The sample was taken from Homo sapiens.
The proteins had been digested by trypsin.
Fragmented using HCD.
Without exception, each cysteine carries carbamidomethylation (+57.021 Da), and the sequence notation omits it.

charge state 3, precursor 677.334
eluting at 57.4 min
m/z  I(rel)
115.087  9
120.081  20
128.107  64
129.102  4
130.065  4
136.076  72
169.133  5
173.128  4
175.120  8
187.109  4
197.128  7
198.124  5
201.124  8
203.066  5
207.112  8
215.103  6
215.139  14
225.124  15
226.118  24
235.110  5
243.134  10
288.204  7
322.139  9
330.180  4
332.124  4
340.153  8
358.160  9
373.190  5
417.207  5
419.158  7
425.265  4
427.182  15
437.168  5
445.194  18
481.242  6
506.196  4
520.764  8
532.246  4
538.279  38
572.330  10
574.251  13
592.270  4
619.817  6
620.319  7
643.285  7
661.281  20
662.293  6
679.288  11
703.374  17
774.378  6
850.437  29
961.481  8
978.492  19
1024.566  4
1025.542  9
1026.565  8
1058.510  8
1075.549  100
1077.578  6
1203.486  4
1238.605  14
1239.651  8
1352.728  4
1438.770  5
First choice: [+42.0106]-LSDSFSLYPQFMFHLR
Confidence: confident, 99%
Elemental formula: C96H136N22O25S; Cleavages seen: 14 of 15; Source protein: Protein transport protein Sec23B (SEC23B, Q15437); Position in protein: 572-587; Precursor neutral mass: 2028.980 Da; Residues whose order the peaks leave open: L1-S2
Fragment matches:
imm. F: 120.081
a(1): 128.107
imm. Y: 136.076
int. SL-CO: 173.128
y(1): 175.120
int. PQ-CO: 198.124
int. SL: 201.124
int. SD: 203.066
int. SF-CO: 207.112
a(2): 215.139
b(2)-H2O: 225.124
int. PQ: 226.118
int. SF: 235.110
b(2): 243.134
y(2): 288.204
int. SFS: 322.139
b(3)-H2O: 340.153
b(3): 358.160
y(6)-NH3 2+: 417.207
y(3): 425.265
b(4)-H2O: 427.182
int. SDSF: 437.168
b(4): 445.194
y(7)-NH3 2+: 481.242
y(8) 2+: 538.279
y(4): 572.330
b(5)-H2O: 574.251
b(5): 592.270
y(9) 2+: 619.817
y(9) 2+ 13C: 620.319
b(6)-H2O: 661.281
b(6): 679.288
y(5): 703.374
b(7)-H2O: 774.378
y(6): 850.437
y(7)-NH3: 961.481
y(7): 978.492
y(8)-NH3: 1058.510
y(8): 1075.549
y(9): 1238.605